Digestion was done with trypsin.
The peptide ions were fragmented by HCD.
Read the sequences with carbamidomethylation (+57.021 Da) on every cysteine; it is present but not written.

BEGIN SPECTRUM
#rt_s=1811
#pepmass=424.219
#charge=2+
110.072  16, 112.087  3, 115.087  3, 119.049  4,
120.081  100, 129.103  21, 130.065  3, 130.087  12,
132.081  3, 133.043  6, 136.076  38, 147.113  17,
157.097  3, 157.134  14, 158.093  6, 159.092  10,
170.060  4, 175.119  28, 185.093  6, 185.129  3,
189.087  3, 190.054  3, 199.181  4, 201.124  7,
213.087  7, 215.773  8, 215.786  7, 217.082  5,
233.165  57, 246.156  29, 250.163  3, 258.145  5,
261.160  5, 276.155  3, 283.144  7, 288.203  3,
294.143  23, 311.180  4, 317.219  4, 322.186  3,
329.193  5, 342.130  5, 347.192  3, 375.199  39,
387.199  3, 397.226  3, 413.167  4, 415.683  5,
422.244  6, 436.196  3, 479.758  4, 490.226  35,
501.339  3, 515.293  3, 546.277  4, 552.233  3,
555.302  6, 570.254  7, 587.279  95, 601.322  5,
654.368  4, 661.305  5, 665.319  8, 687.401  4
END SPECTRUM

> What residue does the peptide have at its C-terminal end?
Residue: arginine (R).

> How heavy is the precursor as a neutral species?
First m/z − 1.00728, then × 2: 846.423 Da.

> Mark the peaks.
175.119 [y1 +R] | 246.156 [y2 +A] | 375.199 [y3 +E] | 490.226 [y4 +D] | 587.279 [y5 +P] | 294.143 [y5²⁺] | 261.160 [b2 +FL] | 158.093 [y1-NH3] | 570.254 [y5-NH3] | 233.165 [a2] | 185.093 [int(PD-CO)] | 213.087 [int(PD)] | 342.130 [int(PDE)] | 413.167 [int(PDEA)] | 112.087 [Imm-R-NH3] | 120.081 [Imm-F]

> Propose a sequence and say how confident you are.
FLPDEAR
Estimated confidence: very likely

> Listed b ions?
b2.

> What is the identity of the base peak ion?
You are looking at Imm-F at m/z 120.081, which corresponds to the immonium ion of phenylalanine.

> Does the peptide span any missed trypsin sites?
It has none.

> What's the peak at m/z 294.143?
m/z 294.143: y5²⁺, the last 5 residues (PDEAR), charge 2+.